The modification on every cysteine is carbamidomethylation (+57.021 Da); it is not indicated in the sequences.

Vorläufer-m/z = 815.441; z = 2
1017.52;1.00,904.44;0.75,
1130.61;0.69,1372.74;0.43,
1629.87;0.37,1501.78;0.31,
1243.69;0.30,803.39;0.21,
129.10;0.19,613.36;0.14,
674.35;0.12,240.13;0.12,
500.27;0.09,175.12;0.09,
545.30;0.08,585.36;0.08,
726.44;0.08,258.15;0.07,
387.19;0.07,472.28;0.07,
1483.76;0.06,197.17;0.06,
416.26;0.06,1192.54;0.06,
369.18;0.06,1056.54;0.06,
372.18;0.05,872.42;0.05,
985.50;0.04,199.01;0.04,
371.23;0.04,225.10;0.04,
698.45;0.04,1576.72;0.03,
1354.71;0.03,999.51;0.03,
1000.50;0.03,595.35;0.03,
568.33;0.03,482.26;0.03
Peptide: KEELLLTEEELQR
Confidence: 99%
Mods: none
Chemical formula: C70H120N18O26
Calculated mass: 1628.8621 Da
Bonds covered: 11 of 12
Neutral mass: 1628.867 Da
Residues whose order the peaks leave open: L11-Q12
Marked peaks:
y8	1017.52
y7	904.44
y9	1130.61
y11	1372.74
parent	1629.87
y12	1501.78
y10	1243.69
y6	803.39
b5	613.36
y5	674.35
b2-H2O	240.13
b4	500.27
y1	175.12
y4	545.30
a5	585.36
b6	726.44
b2	258.15
b3	387.19
a4	472.28
y12-H2O	1483.76
y3	416.26
b3-H2O	369.18
internal-EEL	372.18
a6	698.45
y11-H2O	1354.71
y8-H2O	999.51
y8-NH3	1000.50
b5-H2O	595.35
b4-H2O	482.26

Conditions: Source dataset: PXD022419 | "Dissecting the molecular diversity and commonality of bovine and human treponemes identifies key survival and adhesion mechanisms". Proteins were cut into peptides with trypsin. Spectrometer: Q Exactive.